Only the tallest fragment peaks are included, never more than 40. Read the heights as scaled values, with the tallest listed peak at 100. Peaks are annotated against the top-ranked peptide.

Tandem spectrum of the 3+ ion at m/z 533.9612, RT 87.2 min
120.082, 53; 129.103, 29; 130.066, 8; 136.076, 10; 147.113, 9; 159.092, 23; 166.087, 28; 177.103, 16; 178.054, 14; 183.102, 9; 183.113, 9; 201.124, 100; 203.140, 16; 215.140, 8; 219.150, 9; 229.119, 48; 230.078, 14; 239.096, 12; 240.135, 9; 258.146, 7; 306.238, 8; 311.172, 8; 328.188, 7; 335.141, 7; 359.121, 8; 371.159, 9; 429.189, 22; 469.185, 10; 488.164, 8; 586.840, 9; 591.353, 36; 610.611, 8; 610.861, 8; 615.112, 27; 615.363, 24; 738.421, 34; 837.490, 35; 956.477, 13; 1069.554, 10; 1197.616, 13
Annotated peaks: y2 at 203.140, b2 at 230.078, b3 at 359.121, b4 at 488.164, b8 at 956.477, b9 at 1069.554, b11 at 1197.616
First choice: NDEELNKLLAGVTIA, probable, 90%
Modifications: none
Molecular formula: C69H118N18O25
Calculated mass: 1598.8516 Da
Mass error: +6.4 ppm
Intensity explained: 11%
Bonds covered: 7 of 14
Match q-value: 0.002
Precursor neutral mass: 1598.862 Da

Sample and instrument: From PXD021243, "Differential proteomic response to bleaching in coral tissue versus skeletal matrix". Conditions of this sample: organism: Montipora capitata; material: skeletal matrix; treatment: non-bleached. Cleaved with trypsin. The mass spectrometer used was Q Exactive, with HCD as the fragmentation method.